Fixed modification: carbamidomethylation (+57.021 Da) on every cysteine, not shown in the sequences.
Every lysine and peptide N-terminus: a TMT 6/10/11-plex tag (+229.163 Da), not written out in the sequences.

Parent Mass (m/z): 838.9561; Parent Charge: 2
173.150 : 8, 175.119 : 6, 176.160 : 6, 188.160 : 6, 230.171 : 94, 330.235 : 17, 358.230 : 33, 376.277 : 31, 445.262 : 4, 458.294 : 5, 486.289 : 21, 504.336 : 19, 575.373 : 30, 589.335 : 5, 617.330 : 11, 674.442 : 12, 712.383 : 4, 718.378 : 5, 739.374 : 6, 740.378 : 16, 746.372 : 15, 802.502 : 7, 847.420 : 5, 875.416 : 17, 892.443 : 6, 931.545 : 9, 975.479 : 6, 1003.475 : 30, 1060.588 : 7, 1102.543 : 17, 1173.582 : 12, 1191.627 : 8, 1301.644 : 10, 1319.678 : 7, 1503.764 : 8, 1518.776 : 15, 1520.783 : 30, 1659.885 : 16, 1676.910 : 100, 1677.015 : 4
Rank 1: QQMEEQVAQK [near certain, 99%]
Theoretical neutral mass: 1675.8969 Da; Mass error: +0.4 ppm; Matched intensity: 80%; Measured neutral mass: 1675.898 Da; Order not fixed by the main ion series: none
Fragment matches:
1676.910 precursor+
230.171 tag ion
358.230 b1+
376.277 y1+
575.373 y3+
1003.475 b6+
486.289 b2+
504.336 y2+
1102.543 b7+
330.235 a1+
875.416 b5+
746.372 b4+
674.442 y4+
1173.582 b8+
617.330 b3+
1301.644 b9+
931.545 y6+
1191.627 y8+
802.502 y5+
1319.678 y9+
1060.588 y7+
975.479 a6+
718.378 a4+
589.335 a3+
458.294 a2+
847.420 a5+

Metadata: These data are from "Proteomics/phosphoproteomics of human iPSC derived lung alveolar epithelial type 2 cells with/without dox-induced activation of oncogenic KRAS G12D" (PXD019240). Sampled organism(s): Homo sapiens. Conditions of this sample: strain: iPSC line with NKX2-1 GFP and SFTPC tdTomato reporters; material: iPSC-derived alveolar epithelial type 2 cells; genotype: doxycycline-inducible KRAS G12D in AAVS1; extract: whole proteome; tmt mix: doxycycline vs vehicle. Protein cleavage by trypsin. Data acquired on Q Exactive HF-X. The software merged each recognised isotope cluster into one peak at charge 1.